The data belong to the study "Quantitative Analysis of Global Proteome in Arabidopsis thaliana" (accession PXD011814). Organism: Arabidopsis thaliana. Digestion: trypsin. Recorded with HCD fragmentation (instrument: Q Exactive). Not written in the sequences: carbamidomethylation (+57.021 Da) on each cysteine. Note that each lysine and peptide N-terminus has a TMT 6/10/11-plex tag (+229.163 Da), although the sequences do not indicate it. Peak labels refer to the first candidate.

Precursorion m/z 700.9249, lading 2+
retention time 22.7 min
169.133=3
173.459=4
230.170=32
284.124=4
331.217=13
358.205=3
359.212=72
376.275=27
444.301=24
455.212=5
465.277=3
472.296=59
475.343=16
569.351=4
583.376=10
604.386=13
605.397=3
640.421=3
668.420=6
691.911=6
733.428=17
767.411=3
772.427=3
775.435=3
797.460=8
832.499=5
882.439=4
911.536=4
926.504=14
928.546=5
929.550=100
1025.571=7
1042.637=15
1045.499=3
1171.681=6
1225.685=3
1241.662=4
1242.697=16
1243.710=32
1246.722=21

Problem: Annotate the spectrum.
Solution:
* 376.275 = y1
* 475.343 = y2
* 604.386 = y3
* 733.428 = y4
* 832.499 = y5
* 929.550 = y6
* 465.277 = y6++
* 1042.637 = y7
* 359.212 = b1
* 472.296 = b2
* 569.351 = b3
* 668.420 = b4
* 797.460 = b5
* 926.504 = b6
* 1025.571 = b7
* 911.536 = y6-H2O
* 331.217 = a1
* 444.301 = a2
* 640.421 = a4
* 691.911 = p-H2O++
* 455.212 = int PVEE
* 230.170 = intact tag

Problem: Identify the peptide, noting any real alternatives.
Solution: EIPVEEVK, high

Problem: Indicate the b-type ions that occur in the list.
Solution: b1, b2, b3, b4, b5, b6 and b7.

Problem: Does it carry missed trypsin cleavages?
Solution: There are none.

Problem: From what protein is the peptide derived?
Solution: Plasma membrane-associated cation-binding protein 1 (PCAP1, Q96262), residues 138 to 145 (other genes whose proteins hold it: 4).

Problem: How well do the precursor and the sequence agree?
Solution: The theoretical value, m/z 700.9237, yields a relative error of +1.7 ppm.